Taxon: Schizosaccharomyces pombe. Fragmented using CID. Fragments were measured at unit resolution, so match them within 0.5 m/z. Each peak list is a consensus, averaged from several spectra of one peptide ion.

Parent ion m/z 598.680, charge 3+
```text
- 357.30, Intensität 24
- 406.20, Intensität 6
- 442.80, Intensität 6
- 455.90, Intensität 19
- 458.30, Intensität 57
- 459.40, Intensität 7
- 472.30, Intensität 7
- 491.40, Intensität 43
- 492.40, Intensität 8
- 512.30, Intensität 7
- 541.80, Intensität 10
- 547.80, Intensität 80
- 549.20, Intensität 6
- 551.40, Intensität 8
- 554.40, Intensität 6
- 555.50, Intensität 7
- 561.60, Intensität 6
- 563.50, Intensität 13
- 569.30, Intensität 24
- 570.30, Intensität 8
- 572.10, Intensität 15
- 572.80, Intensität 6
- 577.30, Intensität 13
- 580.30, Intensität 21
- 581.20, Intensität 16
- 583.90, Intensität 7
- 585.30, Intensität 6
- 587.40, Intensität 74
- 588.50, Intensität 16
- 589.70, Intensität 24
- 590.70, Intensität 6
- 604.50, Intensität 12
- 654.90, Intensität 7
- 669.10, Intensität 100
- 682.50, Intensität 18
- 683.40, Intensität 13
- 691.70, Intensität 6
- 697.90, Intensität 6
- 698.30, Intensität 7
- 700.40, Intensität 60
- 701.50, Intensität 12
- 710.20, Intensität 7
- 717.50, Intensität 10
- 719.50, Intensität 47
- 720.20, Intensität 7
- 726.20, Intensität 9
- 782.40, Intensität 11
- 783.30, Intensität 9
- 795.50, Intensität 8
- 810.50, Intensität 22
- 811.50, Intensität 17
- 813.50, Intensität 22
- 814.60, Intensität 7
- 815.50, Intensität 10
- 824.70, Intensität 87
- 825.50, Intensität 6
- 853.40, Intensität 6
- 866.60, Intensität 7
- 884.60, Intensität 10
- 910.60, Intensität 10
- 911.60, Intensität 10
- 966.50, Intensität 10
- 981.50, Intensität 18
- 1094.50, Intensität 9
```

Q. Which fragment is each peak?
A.
357.30  y3
458.30  y4
587.40  y5
700.40  y6
813.50  y7
884.60  y8
442.80  y8++
472.30  b4
569.30  b5
698.30  b6
406.20  b7++
910.60  b8
455.90  b8++
981.50  b9
491.40  b9++
1094.50  b10
547.80  b10++
669.10  b12++
824.70  b15++
795.50  y7-H2O
815.50  b15-H2O++
604.50  b11++ or y11-H2O++
719.50  y13++ or b13++
459.40  y4 M+1
588.50  y5 M+1
701.50  y6 M+1
814.60  y7 M+1

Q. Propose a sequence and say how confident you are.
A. KVEDPEIVALLETPIK
Certainty: 99%
Next best: -

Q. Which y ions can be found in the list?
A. y3, y4, y5, y6, y7 and y8.

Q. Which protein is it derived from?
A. Curved DNA-binding protein (cdb4, Q09184), residues 350 to 365.

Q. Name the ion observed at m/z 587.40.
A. m/z 587.40 is due to y5, that is, the last 5 residues (ETPIK), charge 1+.

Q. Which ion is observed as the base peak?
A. m/z 669.10 is identified as b12++, representing the first 12 residues (KVEDPEIVALLE), charge 2+.